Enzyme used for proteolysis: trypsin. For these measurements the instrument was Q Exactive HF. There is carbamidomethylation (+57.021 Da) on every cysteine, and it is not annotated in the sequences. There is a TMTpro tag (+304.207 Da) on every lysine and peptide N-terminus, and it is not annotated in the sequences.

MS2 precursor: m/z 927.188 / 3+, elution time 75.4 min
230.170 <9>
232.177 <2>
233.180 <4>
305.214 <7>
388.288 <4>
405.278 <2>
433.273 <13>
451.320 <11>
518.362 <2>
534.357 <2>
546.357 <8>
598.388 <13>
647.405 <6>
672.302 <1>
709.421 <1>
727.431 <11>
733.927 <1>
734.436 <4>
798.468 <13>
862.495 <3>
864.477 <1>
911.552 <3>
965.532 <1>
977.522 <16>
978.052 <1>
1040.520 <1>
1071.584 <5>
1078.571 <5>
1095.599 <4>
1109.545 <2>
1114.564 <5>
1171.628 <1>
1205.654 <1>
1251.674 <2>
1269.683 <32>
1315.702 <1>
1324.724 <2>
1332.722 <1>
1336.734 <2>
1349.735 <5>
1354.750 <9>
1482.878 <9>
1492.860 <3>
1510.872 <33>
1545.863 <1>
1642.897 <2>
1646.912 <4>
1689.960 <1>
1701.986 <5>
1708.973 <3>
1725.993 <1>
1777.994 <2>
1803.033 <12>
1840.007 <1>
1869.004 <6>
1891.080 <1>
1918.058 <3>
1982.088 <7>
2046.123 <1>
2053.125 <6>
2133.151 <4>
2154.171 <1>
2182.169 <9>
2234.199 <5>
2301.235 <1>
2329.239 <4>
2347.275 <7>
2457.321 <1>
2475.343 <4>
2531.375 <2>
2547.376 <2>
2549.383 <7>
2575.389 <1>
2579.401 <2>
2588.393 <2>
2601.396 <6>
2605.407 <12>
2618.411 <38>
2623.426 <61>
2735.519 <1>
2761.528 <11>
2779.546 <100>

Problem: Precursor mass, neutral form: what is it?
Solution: That works out to 2778.542 Da: (m/z − 1.00728) × 3.

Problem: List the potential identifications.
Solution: QLTSQDTKPTCLAEFK, 99%

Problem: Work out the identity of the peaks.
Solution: 305.214 [intact tag]; 405.278 [a1]; 433.273 [b1]; 451.320 [y1]; 518.362 [a2]; 534.357 [internal TK]; 546.357 [b2]; 598.388 [y2]; 647.405 [b3]; 672.302 [internal PTCLAE]; 709.421 [y3-H2O]; 727.431 [y3]; 734.436 [b4]; 798.468 [y4]; 862.495 [b5]; 911.552 [y5]; 977.522 [b6]; 1071.584 [y6]; 1078.571 [b7]; 1251.674 [y8-H2O]; 1269.683 [y8]; 1482.878 [a8]; 1492.860 [b8-H2O]; 1510.872 [b8]; 1701.986 [y9]; 1708.973 [b10]; 1803.033 [y10]; 1869.004 [b11]; 1918.058 [y11]; 1982.088 [b12]; 2046.123 [y12]; 2053.125 [b13]; 2133.151 [y13]; 2154.171 [a14]; 2182.169 [b14]; 2234.199 [y14]; 2301.235 [a15]; 2329.239 [b15]; 2347.275 [y15]; 2779.546 [p]

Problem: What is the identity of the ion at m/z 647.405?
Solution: Assignment for m/z 647.405: b3, i.e. the first 3 residues (QLT), charge 1+.

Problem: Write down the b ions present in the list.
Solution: b1, b2, b3, b4, b5, b6, b7, b8, b10, b11, b12, b13, b14 and b15.

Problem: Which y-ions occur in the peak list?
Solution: y1, y2, y3, y4, y5, y6, y8, y9, y10, y11, y12, y13, y14 and y15.